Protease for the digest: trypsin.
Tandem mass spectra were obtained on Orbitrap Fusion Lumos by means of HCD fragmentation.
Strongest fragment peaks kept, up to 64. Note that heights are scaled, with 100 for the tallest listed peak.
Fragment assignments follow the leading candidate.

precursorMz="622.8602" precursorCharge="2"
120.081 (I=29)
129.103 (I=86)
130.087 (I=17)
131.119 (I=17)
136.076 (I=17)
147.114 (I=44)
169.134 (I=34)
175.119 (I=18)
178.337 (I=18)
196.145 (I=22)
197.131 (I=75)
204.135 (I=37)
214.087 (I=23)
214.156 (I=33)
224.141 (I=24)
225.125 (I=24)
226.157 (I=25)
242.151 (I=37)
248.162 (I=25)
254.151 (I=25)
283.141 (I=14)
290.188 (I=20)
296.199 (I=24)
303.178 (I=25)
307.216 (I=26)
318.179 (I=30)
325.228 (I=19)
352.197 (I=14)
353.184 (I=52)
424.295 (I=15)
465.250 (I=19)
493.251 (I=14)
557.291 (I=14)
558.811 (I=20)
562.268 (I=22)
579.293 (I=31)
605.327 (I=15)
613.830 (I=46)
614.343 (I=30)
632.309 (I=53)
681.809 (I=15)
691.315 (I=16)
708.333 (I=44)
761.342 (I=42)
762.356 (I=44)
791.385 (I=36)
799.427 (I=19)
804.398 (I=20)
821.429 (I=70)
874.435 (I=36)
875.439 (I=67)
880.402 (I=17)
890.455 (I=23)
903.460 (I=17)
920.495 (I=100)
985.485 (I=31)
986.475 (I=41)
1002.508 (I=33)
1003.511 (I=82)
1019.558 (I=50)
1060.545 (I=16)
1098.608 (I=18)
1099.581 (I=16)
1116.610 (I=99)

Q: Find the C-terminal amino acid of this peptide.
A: Lysine, written K.

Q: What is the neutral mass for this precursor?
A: In daltons, 1243.706, from (m/z − 1.00728) × 2.

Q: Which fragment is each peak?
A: 147.114 y1 +K, 204.135 y2 +G, 318.179 y3 +N, 465.250 y4 +F, 579.293 y5 +N, 708.333 y6 +E, 821.429 y7 +L, 920.495 y8 +V, 1019.558 y9 +V, 1116.610 y10 +P, 558.811 y10(2+), 226.157 b2 +KP, 325.228 b3 +V, 424.295 b4 +V, 1098.608 b10, 129.103 y1-H2O, 130.087 y1-NH3, 562.268 y5-NH3, 691.315 y6-NH3, 804.398 y7-NH3, 903.460 y8-NH3, 1099.581 y10-NH3, 307.216 b3-H2O, 614.343 parent-NH3(2+), 169.134 PV-CO internal, 197.131 PV internal, 296.199 PVV internal, 120.081 imm. F

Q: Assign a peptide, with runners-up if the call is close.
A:
#1 KPVVLENFNGK 99%

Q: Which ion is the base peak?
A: Assignment for m/z 920.495: y8, i.e. the last 8 residues (VLENFNGK), charge 1+.

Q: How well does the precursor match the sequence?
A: A theoretical m/z of 622.8535 puts the error at +10.7 ppm.

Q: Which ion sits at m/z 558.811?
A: The peak at m/z 558.811 is assigned to y10(2+), which represents the last 10 residues (PVVLENFNGK), charge 2+.

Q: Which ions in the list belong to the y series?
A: y1, y2, y3, y4, y5, y6, y7, y8, y9 and y10.